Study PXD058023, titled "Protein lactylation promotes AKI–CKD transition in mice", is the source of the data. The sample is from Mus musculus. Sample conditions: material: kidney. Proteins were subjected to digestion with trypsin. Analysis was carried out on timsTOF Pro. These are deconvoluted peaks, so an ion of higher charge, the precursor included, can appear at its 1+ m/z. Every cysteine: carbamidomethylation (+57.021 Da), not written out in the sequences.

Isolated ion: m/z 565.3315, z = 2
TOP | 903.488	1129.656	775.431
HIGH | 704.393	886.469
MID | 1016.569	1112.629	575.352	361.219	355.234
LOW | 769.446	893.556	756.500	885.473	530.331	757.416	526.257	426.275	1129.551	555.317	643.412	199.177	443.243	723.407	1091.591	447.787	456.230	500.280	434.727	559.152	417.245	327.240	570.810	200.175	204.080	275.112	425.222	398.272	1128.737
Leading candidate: LLQAEK(hib)SVR (0.90)
Modifications: hydroxyisobutyrylation on K6 | Theoretical neutral mass: 1128.6503 Da | Matched intensity: 89% | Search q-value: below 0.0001 | Species: Mus musculus | Measured neutral mass: 1128.648 Da | Order taken from the database: S7-R9
Peaks accounted for: 327.240 a(3) | 355.234 b(3) | 361.219 y(3) | 426.275 b(4) | 443.243 y(7)-H2O(2+) | 500.280 y(8)-NH3(2+) | 555.317 b(5) | 575.352 y(4) | 704.393 y(5) | 757.416 y(6)-H2O | 769.446 b(6) | 775.431 y(6) | 885.473 y(7)-H2O | 886.469 y(7)-NH3 | 903.488 y(7) | 1016.569 y(8) | 1129.656 precursor